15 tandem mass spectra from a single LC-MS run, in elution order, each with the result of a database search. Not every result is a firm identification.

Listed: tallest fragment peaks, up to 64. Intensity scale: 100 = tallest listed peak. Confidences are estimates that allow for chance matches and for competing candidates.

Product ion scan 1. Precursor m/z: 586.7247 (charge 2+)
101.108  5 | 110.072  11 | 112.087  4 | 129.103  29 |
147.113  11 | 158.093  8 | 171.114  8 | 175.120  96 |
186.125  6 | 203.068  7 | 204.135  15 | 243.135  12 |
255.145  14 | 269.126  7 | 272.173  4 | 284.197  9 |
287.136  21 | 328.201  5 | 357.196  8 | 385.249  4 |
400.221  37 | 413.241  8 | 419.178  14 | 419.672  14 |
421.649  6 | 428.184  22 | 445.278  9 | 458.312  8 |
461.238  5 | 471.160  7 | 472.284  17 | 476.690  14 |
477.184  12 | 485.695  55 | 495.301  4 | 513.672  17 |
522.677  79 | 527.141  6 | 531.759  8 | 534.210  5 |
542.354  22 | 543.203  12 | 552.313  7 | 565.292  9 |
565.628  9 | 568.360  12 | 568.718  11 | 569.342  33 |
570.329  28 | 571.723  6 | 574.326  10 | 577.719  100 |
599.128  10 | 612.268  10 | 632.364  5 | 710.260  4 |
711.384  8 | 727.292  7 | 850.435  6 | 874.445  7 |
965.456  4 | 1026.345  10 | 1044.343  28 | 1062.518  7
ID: SDDQDEGAIGK and a calcium ion in place of two protons (+37.947 Da), position not fixed by the fragments
Confidence: very likely
Other contenders: nothing close
Fragment annotation:
577.72,precursor-H2O^2+
485.70,y9^2+
129.10,y1-H2O
428.18,y8^2+
204.14,y2
419.67,y8-NH3^2+
476.69,y9-H2O^2+
419.18,y8-H2O^2+
543.20,y10^2+
477.18,y9-NH3^2+
147.11,y1
574.33,y6
1026.35,b10
599.13,b5
445.28,y5
727.29,y7
203.07,b2
186.13,y2-H2O
101.11,imm. K
534.21,y10-H2O^2+
710.26,y7-NH3

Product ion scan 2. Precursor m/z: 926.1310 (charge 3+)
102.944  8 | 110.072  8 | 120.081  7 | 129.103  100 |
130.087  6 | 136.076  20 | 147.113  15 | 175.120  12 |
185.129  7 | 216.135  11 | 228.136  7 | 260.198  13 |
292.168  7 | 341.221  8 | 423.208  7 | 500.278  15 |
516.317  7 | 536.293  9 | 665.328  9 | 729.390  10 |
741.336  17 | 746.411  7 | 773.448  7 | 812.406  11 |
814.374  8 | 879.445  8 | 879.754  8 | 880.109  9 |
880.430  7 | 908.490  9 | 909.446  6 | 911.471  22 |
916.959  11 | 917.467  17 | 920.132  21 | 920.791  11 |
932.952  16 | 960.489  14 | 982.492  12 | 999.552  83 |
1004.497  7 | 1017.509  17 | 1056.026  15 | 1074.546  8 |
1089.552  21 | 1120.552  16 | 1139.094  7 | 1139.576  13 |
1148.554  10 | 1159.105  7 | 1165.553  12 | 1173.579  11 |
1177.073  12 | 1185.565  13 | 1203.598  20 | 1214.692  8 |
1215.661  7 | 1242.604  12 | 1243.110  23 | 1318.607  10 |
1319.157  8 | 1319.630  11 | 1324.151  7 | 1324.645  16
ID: KYMLEFVYEDNESKPESAVNAALK isolated at M+1
Confidence: near certain
Other contenders: nothing close
Monoisotopic mass: 2774.3473 Da
Order taken from the database: N11-E12, S13-K14, P15-E16, S17-V19, N20-A22
Fragment annotation:
129.10,y1-H2O
999.55,y10
1243.11,y22^2+ isotope
911.47,b7
920.13,precursor-NH3^3+
136.08,imm. Y
1203.60,b9
1120.55,y20^2+
932.95,y17^2+
1324.65,y23^2+ isotope
147.11,y1
1056.03,y19^2+
500.28,y10^2+
260.20,y2
1185.57,b9-H2O
1177.07,y21^2+
982.49,y18^2+
1242.60,y22^2+
216.14,internal SK
812.41,b6
1318.61,b10
729.39,y14^2+
665.33,b5
536.29,b4
1214.69,y12
1074.55,b8
120.08,imm. F
185.13,internal AL
292.17,b2
773.45,y8
516.32,y5
423.21,b3
1324.15,y23^2+
130.09,y1-NH3

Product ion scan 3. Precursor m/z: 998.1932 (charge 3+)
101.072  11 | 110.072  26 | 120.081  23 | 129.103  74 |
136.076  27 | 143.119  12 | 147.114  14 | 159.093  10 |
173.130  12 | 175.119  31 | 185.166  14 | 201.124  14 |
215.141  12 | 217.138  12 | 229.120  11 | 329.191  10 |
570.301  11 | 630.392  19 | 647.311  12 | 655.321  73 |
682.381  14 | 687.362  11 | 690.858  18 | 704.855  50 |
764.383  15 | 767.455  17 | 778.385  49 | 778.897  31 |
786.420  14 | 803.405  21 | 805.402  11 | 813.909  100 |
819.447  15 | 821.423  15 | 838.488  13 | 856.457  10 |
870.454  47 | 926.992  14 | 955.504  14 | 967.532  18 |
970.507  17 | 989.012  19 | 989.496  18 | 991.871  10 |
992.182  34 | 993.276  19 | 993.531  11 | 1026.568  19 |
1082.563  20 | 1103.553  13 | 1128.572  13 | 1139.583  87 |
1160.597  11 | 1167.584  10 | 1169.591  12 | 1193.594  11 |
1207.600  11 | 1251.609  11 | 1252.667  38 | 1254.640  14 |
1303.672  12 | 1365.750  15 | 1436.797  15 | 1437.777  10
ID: SRPEIVHFNNDVFALLGDEAHATAVLR isolated at M+1
Confidence: near certain
Other contenders: nothing close
Monoisotopic mass: 2990.5363 Da
Order taken from the database: S1-V6, F8-D11, A22-L26
Fragment annotation:
813.91,b14^2+
1139.58,y11
655.32,b11^2+
704.86,b12^2+
778.39,b13^2+
870.45,b15^2+
1252.67,y12
992.18,precursor-NH3^3+
175.12,y1
110.07,imm. H
120.08,imm. F
1082.56,y10
630.39,y6
967.53,y9
767.46,y7
1436.80,y14
1365.75,y13
819.45,b7
926.99,b16^2+
682.38,b6
955.50,b17^2+
838.49,y8
805.40,b14-NH3^2+
570.30,y11^2+

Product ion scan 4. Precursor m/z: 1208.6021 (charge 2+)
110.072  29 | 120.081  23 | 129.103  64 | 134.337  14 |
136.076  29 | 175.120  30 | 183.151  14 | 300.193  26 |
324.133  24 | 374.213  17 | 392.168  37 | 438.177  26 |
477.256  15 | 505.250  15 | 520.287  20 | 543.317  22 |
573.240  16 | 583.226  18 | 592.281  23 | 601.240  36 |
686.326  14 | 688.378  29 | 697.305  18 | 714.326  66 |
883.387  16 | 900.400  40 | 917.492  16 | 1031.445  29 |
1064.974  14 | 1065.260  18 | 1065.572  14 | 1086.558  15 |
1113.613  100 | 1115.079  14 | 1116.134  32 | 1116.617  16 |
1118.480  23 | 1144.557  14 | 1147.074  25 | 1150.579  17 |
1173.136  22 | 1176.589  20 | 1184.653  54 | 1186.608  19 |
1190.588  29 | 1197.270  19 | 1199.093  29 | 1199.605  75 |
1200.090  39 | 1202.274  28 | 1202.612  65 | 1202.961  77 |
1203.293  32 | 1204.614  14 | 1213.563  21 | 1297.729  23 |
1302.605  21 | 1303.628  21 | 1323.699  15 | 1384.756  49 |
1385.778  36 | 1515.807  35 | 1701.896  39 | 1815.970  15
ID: EGHNYLWMSIAPVASAPAPFTR isolated at M+1
Confidence: near certain
Other contenders: nothing close
Monoisotopic mass: 2414.1841 Da
Order taken from the database: E1-G2, P12-V13, A14-A16, P17-A18, P19-T21
Fragment annotation:
1113.61,y11
1199.61,precursor-NH3^2+
714.33,b6
1184.65,y12
1384.76,y14
900.40,b7
1701.90,y16
601.24,b5
1515.81,y15
175.12,y1
1031.45,b8
1199.09,precursor-H2O^2+
136.08,imm. Y
688.38,y6
110.07,imm. H
438.18,b4
324.13,b3
1297.73,y13
1118.48,b9
120.08,imm. F
1213.56,b10-H2O
1302.61,b11
520.29,y4
697.31,b6-NH3
583.23,b5-H2O
883.39,b7-NH3
917.49,y9
1115.08,y20^2+
686.33,a6

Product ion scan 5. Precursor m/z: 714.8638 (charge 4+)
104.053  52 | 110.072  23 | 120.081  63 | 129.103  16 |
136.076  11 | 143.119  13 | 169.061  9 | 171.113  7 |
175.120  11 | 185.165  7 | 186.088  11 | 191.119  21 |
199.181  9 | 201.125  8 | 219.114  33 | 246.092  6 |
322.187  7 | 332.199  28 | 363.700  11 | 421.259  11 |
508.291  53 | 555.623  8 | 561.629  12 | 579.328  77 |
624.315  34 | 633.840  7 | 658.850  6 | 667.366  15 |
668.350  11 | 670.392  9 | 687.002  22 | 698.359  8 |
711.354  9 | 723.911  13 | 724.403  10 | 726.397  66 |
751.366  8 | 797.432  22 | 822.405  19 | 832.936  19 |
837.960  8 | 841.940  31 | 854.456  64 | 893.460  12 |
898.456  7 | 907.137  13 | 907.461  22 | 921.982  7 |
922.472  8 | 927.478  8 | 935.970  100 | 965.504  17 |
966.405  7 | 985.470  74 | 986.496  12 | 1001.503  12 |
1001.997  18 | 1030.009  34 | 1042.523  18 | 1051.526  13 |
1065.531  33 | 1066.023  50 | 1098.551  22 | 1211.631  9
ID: HGFRVEVLGRDELSSMGMGAFASVFR isolated at M+1
Confidence: near certain
Other contenders: nothing close
Monoisotopic mass: 2854.4007 Da
Order taken from the database: H1-D11, L13-S15
Fragment annotation:
935.97,b17^2+
579.33,y5
726.40,y6
854.46,y8
120.08,imm. F
508.29,y4
104.05,imm. M
1066.02,b20^2+ isotope
1030.01,b19^2+
624.32,b17^3+
219.11,internal AF
1065.53,b20^2+
841.94,b15^2+
110.07,imm. H
907.46,b16^2+
797.43,y7
687.00,b19^3+
191.12,internal AF-CO
832.94,b15-H2O^2+
1042.52,y10
143.12,internal LG-CO
561.63,b15^3+
175.12,y1
421.26,y3
363.70,y6^2+
201.13,internal LS
698.36,b12^2+
171.11,internal LG
633.84,b11^2+
898.46,b16-H2O^2+
322.19,y2
246.09,internal GMG

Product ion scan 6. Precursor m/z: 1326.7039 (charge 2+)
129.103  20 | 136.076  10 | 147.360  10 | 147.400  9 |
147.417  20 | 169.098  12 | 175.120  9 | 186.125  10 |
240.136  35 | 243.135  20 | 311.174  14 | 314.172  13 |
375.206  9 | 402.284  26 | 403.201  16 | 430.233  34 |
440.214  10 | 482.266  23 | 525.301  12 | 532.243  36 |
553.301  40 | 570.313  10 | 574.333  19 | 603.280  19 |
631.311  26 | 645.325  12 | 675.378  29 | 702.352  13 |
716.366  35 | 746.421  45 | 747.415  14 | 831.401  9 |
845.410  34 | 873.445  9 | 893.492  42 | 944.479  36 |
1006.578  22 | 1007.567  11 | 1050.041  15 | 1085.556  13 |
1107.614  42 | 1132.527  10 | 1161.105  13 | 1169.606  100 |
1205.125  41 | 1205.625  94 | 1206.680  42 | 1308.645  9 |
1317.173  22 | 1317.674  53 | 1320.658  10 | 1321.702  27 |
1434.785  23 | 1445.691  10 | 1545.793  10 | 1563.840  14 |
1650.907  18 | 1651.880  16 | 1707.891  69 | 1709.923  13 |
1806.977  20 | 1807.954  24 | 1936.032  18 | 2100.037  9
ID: LEAPAAYEVGSELDVTLFATGDRVK isolated at M+1
Confidence: very likely
Other contenders: nothing close
Monoisotopic mass: 2650.3490 Da
Order taken from the database: L1-E2, P4-A5, G10-S11, G21-D22, R23-K25
Fragment annotation:
1169.61,y22^2+
1205.63,y23^2+ isotope
1707.89,y16
1317.67,precursor-NH3^2+
746.42,y7
1206.68,y11
893.49,y8
1107.61,y10
1205.13,y23^2+
553.30,b6
532.24,internal PAAYE
944.48,b9
240.14,internal APA
716.37,b7
845.41,b8
675.38,y6
1321.70,y12
402.28,y3
631.31,internal PAAYEV
1434.79,y13
482.27,b5
1006.58,y9
1317.17,precursor-H2O^2+
1806.98,y17
129.10,y1-H2O
243.14,b2
574.33,y5
1936.03,y18
403.20,internal PAAY
1050.04,y19^2+
311.17,internal APAA
1563.84,y14
314.17,b3
1085.56,y20^2+
1161.11,y22-NH3^2+
169.10,internal AP
1445.69,b14
136.08,imm. Y

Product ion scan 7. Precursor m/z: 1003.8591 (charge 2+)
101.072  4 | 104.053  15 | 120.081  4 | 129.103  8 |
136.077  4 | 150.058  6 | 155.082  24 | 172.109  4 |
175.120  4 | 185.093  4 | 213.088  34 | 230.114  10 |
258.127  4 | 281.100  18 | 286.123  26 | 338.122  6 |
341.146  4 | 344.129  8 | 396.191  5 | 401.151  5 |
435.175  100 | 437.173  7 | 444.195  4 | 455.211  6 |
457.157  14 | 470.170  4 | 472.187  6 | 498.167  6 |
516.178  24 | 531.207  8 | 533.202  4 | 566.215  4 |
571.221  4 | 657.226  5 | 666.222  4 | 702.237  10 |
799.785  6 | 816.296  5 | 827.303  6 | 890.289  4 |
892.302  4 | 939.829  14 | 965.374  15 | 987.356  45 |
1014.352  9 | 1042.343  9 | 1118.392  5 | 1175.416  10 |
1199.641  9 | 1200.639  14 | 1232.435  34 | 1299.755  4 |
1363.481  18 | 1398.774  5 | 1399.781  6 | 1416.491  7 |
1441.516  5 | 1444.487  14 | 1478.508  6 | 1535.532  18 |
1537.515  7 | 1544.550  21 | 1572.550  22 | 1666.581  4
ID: no reliable match

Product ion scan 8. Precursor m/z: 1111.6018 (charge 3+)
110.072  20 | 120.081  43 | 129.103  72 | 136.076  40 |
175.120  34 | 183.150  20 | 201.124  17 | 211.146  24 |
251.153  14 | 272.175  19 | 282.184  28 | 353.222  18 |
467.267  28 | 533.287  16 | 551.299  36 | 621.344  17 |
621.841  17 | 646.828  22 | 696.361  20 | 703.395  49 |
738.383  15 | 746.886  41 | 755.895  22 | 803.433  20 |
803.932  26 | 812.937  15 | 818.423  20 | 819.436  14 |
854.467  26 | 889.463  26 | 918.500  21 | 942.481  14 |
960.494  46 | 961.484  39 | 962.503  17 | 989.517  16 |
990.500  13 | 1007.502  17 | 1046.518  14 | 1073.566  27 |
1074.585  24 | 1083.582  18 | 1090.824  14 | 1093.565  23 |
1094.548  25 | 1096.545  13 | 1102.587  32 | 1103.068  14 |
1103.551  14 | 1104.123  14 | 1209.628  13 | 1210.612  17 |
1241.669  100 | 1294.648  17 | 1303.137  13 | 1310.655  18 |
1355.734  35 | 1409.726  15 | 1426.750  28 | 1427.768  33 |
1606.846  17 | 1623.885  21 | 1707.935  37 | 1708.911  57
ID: IHAASAPGQGATFTVTLPLAANPALAADGMLNLR isolated at M+2
Confidence: very likely
Other contenders: nothing close
Monoisotopic mass: 3329.7554 Da
Order taken from the database: I1-H2, A3-A6, P7-A11, T12-F13, P18-A20, P23-A24, G29-L33
Fragment annotation:
1241.67,y12
703.40,y6
960.49,y9
120.08,imm. F
746.89,b16-H2O^2+
961.48,b11
1707.94,y17
551.30,b6
1355.73,y13
175.12,y1
282.18,internal PLA
467.27,internal PLAAN
1426.75,y14
1073.57,y10
854.47,y17^2+
889.46,y8
803.93,b17-NH3^2+
211.15,internal LP
755.90,b16^2+
646.83,b14-H2O^2+
1623.89,b17
110.07,imm. H
696.36,b15-H2O^2+
818.42,y7
183.15,internal LP-CO
803.43,b17-H2O^2+
353.22,internal PLAA
1310.66,b14
201.12,internal TV
621.84,y12^2+ isotope
621.34,y12^2+
1606.85,b17-NH3
533.29,b6-H2O
1409.73,b15
251.15,b2
942.48,y9-H2O
1209.63,b13

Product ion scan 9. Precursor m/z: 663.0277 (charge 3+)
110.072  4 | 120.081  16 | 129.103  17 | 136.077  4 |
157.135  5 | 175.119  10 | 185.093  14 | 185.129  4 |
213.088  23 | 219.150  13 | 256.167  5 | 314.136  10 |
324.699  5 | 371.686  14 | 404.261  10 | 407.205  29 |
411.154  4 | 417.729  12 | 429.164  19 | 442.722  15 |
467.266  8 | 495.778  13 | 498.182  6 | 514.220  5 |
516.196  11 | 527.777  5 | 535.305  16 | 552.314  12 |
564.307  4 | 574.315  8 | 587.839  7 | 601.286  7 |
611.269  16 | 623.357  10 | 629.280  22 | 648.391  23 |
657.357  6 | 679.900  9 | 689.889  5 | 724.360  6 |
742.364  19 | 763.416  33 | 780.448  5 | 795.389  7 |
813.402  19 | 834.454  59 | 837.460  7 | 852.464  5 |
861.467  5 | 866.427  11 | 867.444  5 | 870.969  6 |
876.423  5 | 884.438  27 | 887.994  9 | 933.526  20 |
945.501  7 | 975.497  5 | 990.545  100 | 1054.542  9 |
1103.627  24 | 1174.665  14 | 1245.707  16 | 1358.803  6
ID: PDTDSIIAAIGVADLMTKR
Confidence: near certain
Other contenders: nothing close
Monoisotopic mass: 1986.0456 Da
Mass error: +7.9 ppm
Order taken from the database: T17-K18
Fragment annotation:
990.55,y9
834.45,y7
763.42,y6
884.44,b9
1103.63,y10
213.09,b2
648.39,y5
629.28,b6
933.53,y8
742.36,b7
429.16,b4
813.40,b8
1245.71,y12
535.31,y4
611.27,b6-H2O
1174.67,y11
185.09,a2
495.78,y9^2+
417.73,y7^2+
552.31,y10^2+
516.20,b5
866.43,b9-H2O
404.26,y3
623.36,y12^2+
175.12,y1
314.14,b3
679.90,y13^2+
1054.54,b11
887.99,y17^2+
467.27,y8^2+
587.84,y11^2+
795.39,b8-H2O
945.50,y18^2+
601.29,a6
837.46,y16^2+
498.18,b5-H2O
657.36,precursor-NH3^3+
1358.80,y13
724.36,b7-H2O
256.17,internal IAA
324.70,y5^2+
157.14,internal IA-CO
185.13,internal IA
411.15,b4-H2O

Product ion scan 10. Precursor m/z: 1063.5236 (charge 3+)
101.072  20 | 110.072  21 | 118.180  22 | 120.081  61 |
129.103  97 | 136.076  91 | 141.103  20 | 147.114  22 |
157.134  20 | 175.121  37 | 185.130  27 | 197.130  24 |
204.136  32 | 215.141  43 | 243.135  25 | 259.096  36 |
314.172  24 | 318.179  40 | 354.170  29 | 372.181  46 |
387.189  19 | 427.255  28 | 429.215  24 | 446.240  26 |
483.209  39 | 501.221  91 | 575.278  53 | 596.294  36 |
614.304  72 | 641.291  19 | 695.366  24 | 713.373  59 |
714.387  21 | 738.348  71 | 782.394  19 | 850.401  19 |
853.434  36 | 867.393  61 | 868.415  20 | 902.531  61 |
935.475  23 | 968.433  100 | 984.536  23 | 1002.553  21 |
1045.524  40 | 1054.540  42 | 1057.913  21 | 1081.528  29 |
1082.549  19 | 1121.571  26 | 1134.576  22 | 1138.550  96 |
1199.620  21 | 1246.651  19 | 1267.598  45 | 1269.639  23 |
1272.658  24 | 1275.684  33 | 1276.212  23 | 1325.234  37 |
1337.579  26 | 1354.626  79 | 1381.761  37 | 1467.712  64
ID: EIEEIVSALDGTGYSGVLSEGLTEYEQNGK isolated at M+1
Confidence: near certain
Other contenders: nothing close
Monoisotopic mass: 3186.5092 Da
Order taken from the database: E1-I2, S7-L9, D10-V17
Fragment annotation:
968.43,y8
129.10,y1-H2O
1138.55,y10
136.08,imm. Y
501.22,b4
1354.63,y12
614.30,b5
738.35,y6
1467.71,y13
867.39,y7
713.37,b6
575.28,y5
372.18,b3
1267.60,y11
215.14,a2
318.18,y3
483.21,b4-H2O
596.29,b5-H2O
853.43,b8-H2O
259.10,internal EE
204.14,y2
354.17,b3-H2O
1081.53,y9
185.13,internal AL
1337.58,y12-NH3
446.24,y4
243.14,b2
429.22,y4-NH3
695.37,b6-H2O
984.54,b9
147.11,y1
157.13,internal AL-CO
101.07,imm. Q
387.19,internal SALD
782.39,b7-H2O

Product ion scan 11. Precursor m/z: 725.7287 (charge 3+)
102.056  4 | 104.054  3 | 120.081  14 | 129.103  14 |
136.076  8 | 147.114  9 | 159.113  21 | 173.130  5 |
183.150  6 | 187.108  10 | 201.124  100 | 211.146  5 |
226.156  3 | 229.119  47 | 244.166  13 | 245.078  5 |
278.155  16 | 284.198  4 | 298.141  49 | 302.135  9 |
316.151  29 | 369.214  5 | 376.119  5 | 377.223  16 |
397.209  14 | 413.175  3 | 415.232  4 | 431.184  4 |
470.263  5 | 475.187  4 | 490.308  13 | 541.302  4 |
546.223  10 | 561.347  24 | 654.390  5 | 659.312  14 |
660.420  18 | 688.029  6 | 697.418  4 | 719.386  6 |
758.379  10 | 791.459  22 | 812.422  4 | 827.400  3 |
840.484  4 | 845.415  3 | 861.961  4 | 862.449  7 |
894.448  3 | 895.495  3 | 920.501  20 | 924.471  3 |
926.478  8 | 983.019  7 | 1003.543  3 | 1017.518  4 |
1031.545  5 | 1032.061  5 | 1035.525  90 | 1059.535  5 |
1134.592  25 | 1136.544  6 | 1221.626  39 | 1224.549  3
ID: IPLEVEGADILYSVIAPEPK + a sodium ion in place of a proton (+21.982 Da) (site open)
Confidence: likely
Other contenders: nothing close
Fragment annotation:
129.10,y1-H2O
244.17,y2
187.11,y3^2+
147.11,y1
926.48,y17^2+
136.08,imm. Y
983.02,y18^2+
688.03,y19^3+
183.15,a2
719.39,y13^2+
470.26,y4
654.39,y6
1031.55,y19^2+
1059.54,b10
211.15,b2
861.96,y16^2+
541.30,y5
840.48,y8
812.42,y15^2+
102.06,imm. E
226.16,y2-H2O
1003.54,y9

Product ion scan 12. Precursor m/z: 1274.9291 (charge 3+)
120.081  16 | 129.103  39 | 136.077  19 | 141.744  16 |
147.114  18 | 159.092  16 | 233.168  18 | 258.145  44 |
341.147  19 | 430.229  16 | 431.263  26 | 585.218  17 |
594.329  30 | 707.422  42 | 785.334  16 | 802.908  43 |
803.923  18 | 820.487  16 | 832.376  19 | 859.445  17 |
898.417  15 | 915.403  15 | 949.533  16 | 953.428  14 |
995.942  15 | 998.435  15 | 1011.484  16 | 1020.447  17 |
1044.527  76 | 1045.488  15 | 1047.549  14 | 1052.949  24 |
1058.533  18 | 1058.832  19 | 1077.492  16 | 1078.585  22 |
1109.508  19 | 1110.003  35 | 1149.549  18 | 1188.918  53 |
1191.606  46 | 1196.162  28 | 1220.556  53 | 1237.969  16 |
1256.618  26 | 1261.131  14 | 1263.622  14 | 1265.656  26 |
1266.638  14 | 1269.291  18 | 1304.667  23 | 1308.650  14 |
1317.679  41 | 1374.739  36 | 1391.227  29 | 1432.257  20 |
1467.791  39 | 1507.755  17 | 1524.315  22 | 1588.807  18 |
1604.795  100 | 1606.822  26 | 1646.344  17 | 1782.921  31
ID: SLGMPNPHEWAPDQEDWNLPENWEEILYNGLK isolated at M+1
Confidence: very likely
Other contenders: nothing close
Monoisotopic mass: 3820.7468 Da
Order taken from the database: S1-G3, M4-A11, P12-W17, E21-W23, N29-L31
Fragment annotation:
1604.80,y13
1220.56,b11
258.15,b3
802.91,y13^2+
707.42,y6
129.10,y1-H2O
1110.00,b19^2+ isotope
594.33,y5
431.26,y4
1052.95,b18^2+
1078.59,y9
341.15,internal PDQ
1109.51,b19^2+
136.08,imm. Y
147.11,y1
859.45,y14^2+
1507.76,y12
585.22,internal PDQED
159.09,imm. W
949.53,y8
820.49,y7
995.94,b17^2+

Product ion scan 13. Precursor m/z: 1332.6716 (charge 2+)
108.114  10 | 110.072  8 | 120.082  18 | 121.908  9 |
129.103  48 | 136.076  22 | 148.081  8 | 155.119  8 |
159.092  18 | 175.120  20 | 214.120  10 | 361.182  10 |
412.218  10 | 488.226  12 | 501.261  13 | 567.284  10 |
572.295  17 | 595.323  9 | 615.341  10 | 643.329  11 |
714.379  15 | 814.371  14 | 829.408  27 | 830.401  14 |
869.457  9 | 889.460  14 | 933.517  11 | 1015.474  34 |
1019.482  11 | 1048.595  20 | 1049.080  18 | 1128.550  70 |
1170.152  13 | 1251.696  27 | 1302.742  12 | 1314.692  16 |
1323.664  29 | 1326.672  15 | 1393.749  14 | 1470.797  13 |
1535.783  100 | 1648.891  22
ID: KWWAAADGELPPFETLFETLEGR isolated at M+1
Confidence: very likely
Other contenders: nothing close
Monoisotopic mass: 2662.3068 Da
Order taken from the database: K1-W3, P11-L20, E21-G22
Fragment annotation:
1535.78,y13
1128.55,b10
1015.47,b9
1323.66,precursor-NH3^2+
829.41,b7
1648.89,y14
175.12,y1
159.09,imm. W
120.08,imm. F
572.30,b4
714.38,b6
889.46,y15^2+
501.26,b3
643.33,b5
361.18,y3
615.34,a5
214.12,internal AAA

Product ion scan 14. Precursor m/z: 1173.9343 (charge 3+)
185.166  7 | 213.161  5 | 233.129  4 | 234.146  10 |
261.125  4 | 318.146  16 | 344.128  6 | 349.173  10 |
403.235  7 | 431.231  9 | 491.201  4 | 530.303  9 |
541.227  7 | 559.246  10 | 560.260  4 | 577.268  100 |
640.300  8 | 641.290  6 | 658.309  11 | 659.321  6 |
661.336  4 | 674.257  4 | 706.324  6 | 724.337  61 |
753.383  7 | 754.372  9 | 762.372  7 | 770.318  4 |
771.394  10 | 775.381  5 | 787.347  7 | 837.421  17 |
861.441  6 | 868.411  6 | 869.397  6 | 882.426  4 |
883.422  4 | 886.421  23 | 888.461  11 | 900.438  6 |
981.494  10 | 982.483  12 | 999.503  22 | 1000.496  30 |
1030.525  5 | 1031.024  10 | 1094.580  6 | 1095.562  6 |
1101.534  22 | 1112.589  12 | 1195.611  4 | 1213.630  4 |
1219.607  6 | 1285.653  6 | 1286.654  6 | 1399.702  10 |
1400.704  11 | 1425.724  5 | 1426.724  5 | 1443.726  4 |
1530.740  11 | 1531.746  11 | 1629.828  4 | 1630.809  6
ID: VIDDNTIDIITTEP(ox)YGLVMNLATYIFPMDSK isolated at M+1
Confidence: likely
Other contenders: VIDDNTIDIITTEPYGLVM(ox)NLATYIFPMDSK isolated at M+1 [long shot]
Fragment annotation under the best match:
577.27,y5
724.34,y6
886.42,b8
999.50,b9
1101.53,y9
837.42,y7
1112.59,b10
982.48,b9-NH3
658.31,b6
1400.70,y12 isotope
1531.75,y13 isotope
1530.74,y13
234.15,y2
349.17,y3
981.49,b9-H2O
771.39,b7
1399.70,y12
754.37,b7-NH3
640.30,b6-H2O
753.38,b7-H2O
185.17,a2
1095.56,b10-NH3
869.40,b8-NH3
1286.65,y11 isotope
1285.65,y11
868.41,b8-H2O
344.13,internal PMD
706.32,y6-H2O
1094.58,b10-H2O
213.16,b2
1426.72,b13-H2O isotope
1425.72,b13-H2O
1213.63,b11
491.20,internal FPMD
1443.73,b13

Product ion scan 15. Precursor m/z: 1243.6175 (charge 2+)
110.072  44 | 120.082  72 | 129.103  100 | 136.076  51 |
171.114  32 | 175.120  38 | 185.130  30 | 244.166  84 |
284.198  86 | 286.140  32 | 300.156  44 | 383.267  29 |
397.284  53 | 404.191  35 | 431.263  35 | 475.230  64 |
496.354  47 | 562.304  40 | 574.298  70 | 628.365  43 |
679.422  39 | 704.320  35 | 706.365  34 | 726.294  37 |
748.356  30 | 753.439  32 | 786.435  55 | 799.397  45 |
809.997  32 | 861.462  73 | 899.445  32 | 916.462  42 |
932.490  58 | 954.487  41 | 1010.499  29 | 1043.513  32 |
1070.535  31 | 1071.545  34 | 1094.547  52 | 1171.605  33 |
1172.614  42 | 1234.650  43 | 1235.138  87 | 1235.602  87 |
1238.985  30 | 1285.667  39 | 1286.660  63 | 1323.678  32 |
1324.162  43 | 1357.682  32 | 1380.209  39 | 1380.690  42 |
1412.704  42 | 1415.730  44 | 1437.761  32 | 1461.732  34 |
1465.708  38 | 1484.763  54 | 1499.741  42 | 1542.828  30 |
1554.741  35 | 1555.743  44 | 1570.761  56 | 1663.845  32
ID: ALDTTSDLVASMIVDALGEMGNLK + a sodium ion in place of a proton (+21.982 Da) (site open)
Confidence: very likely
Other contenders: nothing close
Fragment annotation:
129.10,y1-H2O
284.20,internal LVA
861.46,y8
932.49,y9
1570.76,y15
799.40,b8-H2O
1555.74,b15 isotope
300.16,b3
916.46,b9
1412.70,y13
1499.74,y14
562.30,y5
1554.74,b15
704.32,b7
431.26,y4
1043.51,y20^2+
748.36,y7
185.13,b2

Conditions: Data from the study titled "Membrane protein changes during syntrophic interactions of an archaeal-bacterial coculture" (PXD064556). Organisms in this study: Nitratidesulfovibrio vulgaris str. Hildenborough and Methanococcus maripaludis S2. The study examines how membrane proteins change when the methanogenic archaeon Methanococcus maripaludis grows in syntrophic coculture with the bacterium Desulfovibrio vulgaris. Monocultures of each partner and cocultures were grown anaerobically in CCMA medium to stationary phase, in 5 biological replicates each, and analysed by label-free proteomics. Experimental condition: material: whole cells; medium: CCMA medium, anaerobic, 37 °C; time: stationary phase. Proteins were cut into peptides with trypsin. Acquired on Orbitrap Exploris 480 with HCD.